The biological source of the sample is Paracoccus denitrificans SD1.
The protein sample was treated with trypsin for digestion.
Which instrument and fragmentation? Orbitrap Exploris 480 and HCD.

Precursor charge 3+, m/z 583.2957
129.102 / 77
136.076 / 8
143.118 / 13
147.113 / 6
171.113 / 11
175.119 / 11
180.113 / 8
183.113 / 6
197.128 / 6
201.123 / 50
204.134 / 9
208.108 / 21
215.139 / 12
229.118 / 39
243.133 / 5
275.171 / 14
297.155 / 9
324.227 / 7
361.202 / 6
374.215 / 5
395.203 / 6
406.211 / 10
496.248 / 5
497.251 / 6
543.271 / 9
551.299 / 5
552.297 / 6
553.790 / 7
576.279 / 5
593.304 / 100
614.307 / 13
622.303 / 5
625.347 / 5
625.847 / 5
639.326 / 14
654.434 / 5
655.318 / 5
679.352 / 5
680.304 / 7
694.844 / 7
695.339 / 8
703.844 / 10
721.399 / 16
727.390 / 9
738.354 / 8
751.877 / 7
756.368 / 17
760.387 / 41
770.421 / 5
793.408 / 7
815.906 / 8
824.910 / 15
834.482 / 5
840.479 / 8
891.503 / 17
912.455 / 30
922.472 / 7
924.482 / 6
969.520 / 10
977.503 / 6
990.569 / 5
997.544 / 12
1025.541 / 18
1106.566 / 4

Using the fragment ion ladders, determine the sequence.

With a charge of 3+, the precursor at m/z 583.2957 amounts to 1746.865 Da as a neutral molecule.

Beginning at water plus a proton (19.018), read the y ions from the C-terminus:
y1 147.113: +128.095 = K
y2 204.134: +57.021 = G
y3 275.171: +71.037 = A
y4 406.211: +131.040 = M
y5 543.271: +137.060 = H
y6 614.307: +71.036 = A
y7 727.390: +113.083 = L/I
y8 840.479: +113.089 = L/I
y9 969.520: +129.041 = E
y10 1106.566: +137.046 = H
Gap from the last y ion to MH+: 641.31 = unidentified residues

Putting the steps together: {641.31}HELLAHMAGK. This is not a full sequence. Leu and Ile weigh the same, so both are written L.

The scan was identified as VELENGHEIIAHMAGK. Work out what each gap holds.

Gap 641.31 -> VELENG (641.302)
The whole peptide comes to 1746.872 Da, against 1746.865 measured.

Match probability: 0.99
Fragment ions: 129.102 -> y1-H2O; 201.123 -> a2; 760.387 -> y14++; 229.118 -> b2; 824.910 -> y15++; 639.326 -> y12++; 275.171 -> y3; 614.307 -> y6; 406.211 -> y4; 969.520 -> y9; 703.844 -> y13++; 204.134 -> y2; 727.390 -> y7; 543.271 -> y5; 815.906 -> y15-H2O++; 840.479 -> y8; 695.339 -> y13-NH3++; 694.844 -> y13-H2O++; 751.877 -> y14-NH3++; 553.790 -> y10++; 147.113 -> y1; 1106.566 -> y10